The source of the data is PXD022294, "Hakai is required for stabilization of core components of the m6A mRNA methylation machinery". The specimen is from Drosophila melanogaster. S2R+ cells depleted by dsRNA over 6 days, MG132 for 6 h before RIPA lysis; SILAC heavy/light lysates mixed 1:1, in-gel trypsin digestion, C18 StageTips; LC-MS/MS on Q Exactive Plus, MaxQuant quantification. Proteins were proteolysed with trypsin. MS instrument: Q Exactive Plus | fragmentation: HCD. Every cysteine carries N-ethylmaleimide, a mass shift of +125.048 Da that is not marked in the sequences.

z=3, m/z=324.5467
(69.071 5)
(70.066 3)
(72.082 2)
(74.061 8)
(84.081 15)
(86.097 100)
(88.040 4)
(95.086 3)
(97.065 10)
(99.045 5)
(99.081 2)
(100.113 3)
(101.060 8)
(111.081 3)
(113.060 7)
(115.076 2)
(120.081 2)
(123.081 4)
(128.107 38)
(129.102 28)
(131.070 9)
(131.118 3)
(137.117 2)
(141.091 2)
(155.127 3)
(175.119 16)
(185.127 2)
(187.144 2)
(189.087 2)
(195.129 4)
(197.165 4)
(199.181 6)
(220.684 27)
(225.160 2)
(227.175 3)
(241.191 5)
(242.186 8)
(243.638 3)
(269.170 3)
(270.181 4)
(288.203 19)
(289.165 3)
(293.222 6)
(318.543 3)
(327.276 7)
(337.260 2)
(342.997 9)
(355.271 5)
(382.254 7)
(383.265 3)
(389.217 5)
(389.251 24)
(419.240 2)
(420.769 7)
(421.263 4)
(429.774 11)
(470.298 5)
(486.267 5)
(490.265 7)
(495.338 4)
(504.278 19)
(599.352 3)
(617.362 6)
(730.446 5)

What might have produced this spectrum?
1. LKLIDTLR, 99%

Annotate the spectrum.
74.061  T immonium
84.081  K-NH3 immonium
86.097  L/I immonium
88.040  D immonium
175.119  y1
195.129  y3++
199.181  LI-CO internal
225.160  b2-NH3
227.175  LI internal
242.186  b2
243.638  y4-H2O++
288.203  y2
318.543  prec-H2O+++
327.276  a3
337.260  b3-H2O
355.271  b3
389.251  y3
420.769  y7-H2O++
421.263  y7-NH3++
429.774  y7++
470.298  KLID internal
486.267  y4-H2O
504.278  y4
599.352  y5-H2O
617.362  y5
730.446  y6